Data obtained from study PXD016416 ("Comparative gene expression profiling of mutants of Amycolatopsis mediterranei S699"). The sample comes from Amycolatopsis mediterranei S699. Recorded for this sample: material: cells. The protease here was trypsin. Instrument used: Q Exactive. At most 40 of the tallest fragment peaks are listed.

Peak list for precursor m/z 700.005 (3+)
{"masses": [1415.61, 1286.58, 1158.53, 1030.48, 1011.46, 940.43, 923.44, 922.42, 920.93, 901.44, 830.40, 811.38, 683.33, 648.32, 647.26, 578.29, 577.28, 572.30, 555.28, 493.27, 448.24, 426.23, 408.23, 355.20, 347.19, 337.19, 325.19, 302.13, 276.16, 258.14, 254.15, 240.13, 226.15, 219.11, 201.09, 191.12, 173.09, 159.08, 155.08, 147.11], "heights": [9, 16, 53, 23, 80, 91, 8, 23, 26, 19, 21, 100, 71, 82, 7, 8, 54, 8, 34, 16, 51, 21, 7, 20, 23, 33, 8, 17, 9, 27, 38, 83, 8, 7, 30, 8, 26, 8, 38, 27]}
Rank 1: ASVPGVTAEQFAEYAETAEK
Chance of being right: 99%
Mods: none | Chemical formula: C92H140N22O34 | Intensity explained: 85% | Bond coverage: 15 of 19 | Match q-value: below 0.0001 | From protein: Osmotically inducible protein OsmC (RAM_14980, A0A9R0U868) | Order not shown by the fragments: A1-S2, G5-A8
Annotation:
| m/z | ion |
|---|---|
| 147.11 | y1 |
| 155.08 | PG internal |
| 159.08 | b2 |
| 173.09 | TA internal |
| 191.12 | FA-CO internal |
| 201.09 | AE internal |
| 219.11 | FA internal |
| 240.13 | b3-H2O |
| 254.15 | VPG internal |
| 258.14 | b3 |
| 276.16 | y2 |
| 302.13 | TAE internal |
| 337.19 | b4-H2O |
| 347.19 | y3 |
| 355.20 | b4 |
| 426.23 | PGVTA internal |
| 448.24 | y4 |
| 493.27 | b6-H2O |
| 555.28 | PGVTAE internal |
| 577.28 | y5 |
| 648.32 | y6 |
| 811.38 | y7 |
| 920.93 | y17^2 |
| 922.42 | y8-H2O |
| 923.44 | b10-NH3 |
| 940.43 | y8 |
| 1011.46 | y9 |
| 1158.53 | y10 |
| 1286.58 | y11 |
| 1415.61 | y12 |